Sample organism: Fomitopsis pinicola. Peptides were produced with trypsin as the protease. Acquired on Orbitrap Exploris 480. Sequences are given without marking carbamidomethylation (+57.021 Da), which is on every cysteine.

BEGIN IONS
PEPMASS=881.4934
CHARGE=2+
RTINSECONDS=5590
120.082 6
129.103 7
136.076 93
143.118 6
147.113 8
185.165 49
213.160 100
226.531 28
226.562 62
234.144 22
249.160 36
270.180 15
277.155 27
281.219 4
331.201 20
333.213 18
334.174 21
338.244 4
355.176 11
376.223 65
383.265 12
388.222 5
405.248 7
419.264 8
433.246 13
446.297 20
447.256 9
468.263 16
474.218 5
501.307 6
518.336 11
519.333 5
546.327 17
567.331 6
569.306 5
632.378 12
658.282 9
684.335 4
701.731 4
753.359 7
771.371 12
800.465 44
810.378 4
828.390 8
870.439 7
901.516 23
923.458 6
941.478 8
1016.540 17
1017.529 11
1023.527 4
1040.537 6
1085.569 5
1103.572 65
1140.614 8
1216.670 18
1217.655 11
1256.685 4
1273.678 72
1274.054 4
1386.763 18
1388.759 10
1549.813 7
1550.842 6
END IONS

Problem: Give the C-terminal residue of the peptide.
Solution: Lysine, written K.

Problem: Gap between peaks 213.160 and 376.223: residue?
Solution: For a gap of 163.063, the match is tyrosine (Y), with residue mass 163.063.

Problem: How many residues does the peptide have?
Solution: A total of 16 residues.

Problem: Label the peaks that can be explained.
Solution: 147.113 [y1], 234.144 [y2], 333.213 [y3], 446.297 [y4], 632.378 [y5], 800.465 [y7], 901.516 [y8], 1016.540 [y9], 1103.572 [y10], 1273.678 [y12], 1386.763 [y13], 1549.813 [y14], 213.160 [b2], 376.223 [b3], 546.327 [b5], 129.103 [y1-H2O], 1085.569 [y10-H2O], 185.165 [a2], 518.336 [a5], 249.160 [LY-CO internal], 277.155 [LY internal], 334.174 [YLG internal], 355.176 [PAW internal], 447.256 [LYLG internal], 468.263 [PAWI internal], 567.331 [PAWIV internal], 136.076 [Imm-Y]

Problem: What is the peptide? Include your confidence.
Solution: VLYLGISDTPAWIVSK, 0.99

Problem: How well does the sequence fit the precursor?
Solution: The error is +0.6 ppm, given a calculated m/z of 881.4929.

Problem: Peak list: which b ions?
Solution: b2, b3 and b5.

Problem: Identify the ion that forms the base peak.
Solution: m/z 213.160 = b2; the first 2 residues (VL), charge 1+.